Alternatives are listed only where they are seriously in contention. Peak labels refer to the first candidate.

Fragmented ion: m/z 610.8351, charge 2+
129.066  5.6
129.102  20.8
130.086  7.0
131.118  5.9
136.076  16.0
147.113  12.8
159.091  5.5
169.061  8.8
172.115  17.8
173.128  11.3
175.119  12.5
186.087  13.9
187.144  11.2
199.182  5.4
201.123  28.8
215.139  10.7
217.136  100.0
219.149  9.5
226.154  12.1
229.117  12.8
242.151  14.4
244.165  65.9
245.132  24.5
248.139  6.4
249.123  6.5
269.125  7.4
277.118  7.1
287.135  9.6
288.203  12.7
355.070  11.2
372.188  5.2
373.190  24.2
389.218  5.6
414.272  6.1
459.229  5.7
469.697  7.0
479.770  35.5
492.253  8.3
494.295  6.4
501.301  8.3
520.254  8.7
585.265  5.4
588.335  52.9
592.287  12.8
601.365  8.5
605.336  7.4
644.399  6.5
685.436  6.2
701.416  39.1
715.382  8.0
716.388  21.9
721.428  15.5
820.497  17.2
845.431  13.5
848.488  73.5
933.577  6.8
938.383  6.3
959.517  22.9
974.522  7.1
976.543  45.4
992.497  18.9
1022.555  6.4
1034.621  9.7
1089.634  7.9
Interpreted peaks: y1 147.113 | y2 244.165 | y4 414.272 | y5 501.301 | y6 588.335 | y7 701.416 | y8 848.488 | y9 976.543 | y10 1089.634 | b2 245.132 | b3 373.190 | b4 520.254 | y1-H2O 129.102 | y1-NH3 130.086 | y2-H2O 226.154 | y5-H2O++ 242.151 | y9-H2O++ 479.770 | a2 217.136 | int. IS-CO 173.128 | int. IS 201.123 | int. LQF 389.218
Assignment: MLQFISSGLPK (0.99)
Mods: none
Elemental formula: C56H93N13O15S
Error: -6.4 ppm
Matched intensity: 58%
Bonds covered: 9 of 10
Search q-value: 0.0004
Protein match: Aconitate hydratase, mitochondrial (Aco2, A0A8C2QP39)
Residues: 115-125
Observed mass: 1219.656 Da
Cleavage: one end was not made by the enzyme

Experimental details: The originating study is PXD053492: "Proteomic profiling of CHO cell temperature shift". Sample source (organism): Cricetulus griseus. Proteins were cut into peptides with trypsin. Fragment spectra were generated by HCD and measured on Orbitrap Eclipse.